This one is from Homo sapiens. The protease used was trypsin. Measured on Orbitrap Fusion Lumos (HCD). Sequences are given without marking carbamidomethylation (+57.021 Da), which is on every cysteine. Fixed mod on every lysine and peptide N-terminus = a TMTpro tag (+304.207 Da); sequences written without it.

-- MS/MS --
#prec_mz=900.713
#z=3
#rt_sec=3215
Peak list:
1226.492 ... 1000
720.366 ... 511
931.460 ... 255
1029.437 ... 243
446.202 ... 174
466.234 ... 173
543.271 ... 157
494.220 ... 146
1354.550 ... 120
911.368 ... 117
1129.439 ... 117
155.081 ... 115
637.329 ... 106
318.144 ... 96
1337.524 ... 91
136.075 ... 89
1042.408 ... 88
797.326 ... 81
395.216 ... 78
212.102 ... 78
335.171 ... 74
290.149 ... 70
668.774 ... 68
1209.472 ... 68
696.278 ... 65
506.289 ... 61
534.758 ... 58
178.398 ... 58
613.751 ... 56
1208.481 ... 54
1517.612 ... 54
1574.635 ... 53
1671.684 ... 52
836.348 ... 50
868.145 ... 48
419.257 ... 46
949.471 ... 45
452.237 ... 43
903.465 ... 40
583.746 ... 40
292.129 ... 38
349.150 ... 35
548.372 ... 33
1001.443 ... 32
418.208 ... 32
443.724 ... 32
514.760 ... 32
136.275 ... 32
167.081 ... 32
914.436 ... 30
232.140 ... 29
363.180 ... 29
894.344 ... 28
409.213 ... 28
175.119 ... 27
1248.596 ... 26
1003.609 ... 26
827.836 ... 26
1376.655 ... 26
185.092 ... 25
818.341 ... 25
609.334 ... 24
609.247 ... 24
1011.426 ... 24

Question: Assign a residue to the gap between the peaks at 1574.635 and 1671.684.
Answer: The residue mass of proline (P) is 97.053, which matches the gap of 97.049.

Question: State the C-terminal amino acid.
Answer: That is arginine (R).

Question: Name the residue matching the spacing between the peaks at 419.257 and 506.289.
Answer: The peaks are 87.032 apart, matching serine (S) with residue mass 87.032.

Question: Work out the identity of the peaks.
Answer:
175.12	y1 +R
232.14	y2 +G
363.18	y3 +M
494.22	y4 +M
609.25	y5 +D
696.28	y6 +S
797.33	y7 +T
911.37	y8 +N
1042.41	y9 +M
1129.44	y10 +S
1226.49	y11 +P
613.75	y11(2+)
1354.55	y12 +Q
1517.61	y13 +Y
1574.64	y14 +G
1671.68	y15 +P
836.35	y15(2+)
419.26	b1 +N
506.29	b2 +S
637.33	b3 +M
818.34	b4 +T[+79.9663]
1029.44	b6 +PN
894.34	y8-NH3
1208.48	y11-H2O
1209.47	y11-NH3
1337.52	y12-NH3
668.77	y12-H2O(2+)
827.84	y15-NH3(2+)
720.37	b4-H3PO4
931.46	b6-H3PO4
1011.43	b6-H2O
1248.60	b9-H3PO4
1376.66	b10-H3PO4
609.33	a3
1001.44	a6
155.08	int(PG)
167.08	int(PS-H2O)
185.09	int(PS)
212.10	int(PN)
292.13	int(YQ)
318.14	int(PGY)
349.15	int(GYQ)
446.20	int(PGYQ)
136.08	immonium Y

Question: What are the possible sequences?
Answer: NSMT[+79.9663]PNPGYQPSMNTSDMMGR
Estimated confidence: firm

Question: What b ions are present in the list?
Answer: b1, b2, b3, b4 and b6.

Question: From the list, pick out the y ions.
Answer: y1, y2, y3, y4, y5, y6, y7, y8, y9, y10, y11, y12, y13, y14 and y15.